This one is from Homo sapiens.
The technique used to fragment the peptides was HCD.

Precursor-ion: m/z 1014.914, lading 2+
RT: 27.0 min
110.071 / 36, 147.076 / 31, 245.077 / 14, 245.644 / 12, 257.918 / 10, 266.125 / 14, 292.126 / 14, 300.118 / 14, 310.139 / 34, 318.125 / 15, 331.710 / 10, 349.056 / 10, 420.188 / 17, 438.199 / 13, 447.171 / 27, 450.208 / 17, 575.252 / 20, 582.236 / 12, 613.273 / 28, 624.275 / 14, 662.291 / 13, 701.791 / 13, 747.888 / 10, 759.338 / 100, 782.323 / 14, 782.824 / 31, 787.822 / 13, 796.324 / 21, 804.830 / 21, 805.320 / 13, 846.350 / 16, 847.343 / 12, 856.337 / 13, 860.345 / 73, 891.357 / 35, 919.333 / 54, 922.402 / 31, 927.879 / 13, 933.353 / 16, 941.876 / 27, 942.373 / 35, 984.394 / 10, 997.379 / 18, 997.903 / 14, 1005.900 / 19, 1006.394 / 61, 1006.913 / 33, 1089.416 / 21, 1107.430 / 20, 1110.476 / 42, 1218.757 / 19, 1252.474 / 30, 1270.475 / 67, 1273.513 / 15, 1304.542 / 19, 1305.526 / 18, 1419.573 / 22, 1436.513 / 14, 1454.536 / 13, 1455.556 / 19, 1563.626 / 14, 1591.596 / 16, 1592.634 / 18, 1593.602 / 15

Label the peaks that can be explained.
147.076: y1
310.139: y2
438.199: y3
575.252: y4
662.291: y5
759.338: y6
922.402: y7
1110.476: y9
624.275: y10(2+)
1304.542: y11
1419.573: y12
856.337: y14(2+)
318.125: b3
447.171: b4
919.333: b8
1006.394: b9
1107.430: b10
1270.475: b11
796.324: b14(2+)
860.345: b15(2+)
941.876: b16(2+)
292.126: y2-H2O
420.188: y3-H2O
701.791: y12-NH3(2+)
782.824: y13-H2O(2+)
847.343: y14-H2O(2+)
300.118: b3-H2O
1089.416: b10-H2O
1252.474: b11-H2O
933.353: b16-NH3(2+)
1005.900: p-H2O(2+)
245.077: int(DE)
266.125: int(HQ)
450.208: int(PSHQ)
613.273: int(PSHQY)
110.071: imm H
942.373: b16(2+) M+1

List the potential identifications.
TTDEYDGHSTYPSHQYQ (99%)

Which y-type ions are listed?
y1, y2, y3, y4, y5, y6, y7, y9, y10, y11, y12 and y14.

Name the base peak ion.
m/z 759.338 is due to y6, that is, the last 6 residues (PSHQYQ), charge 1+.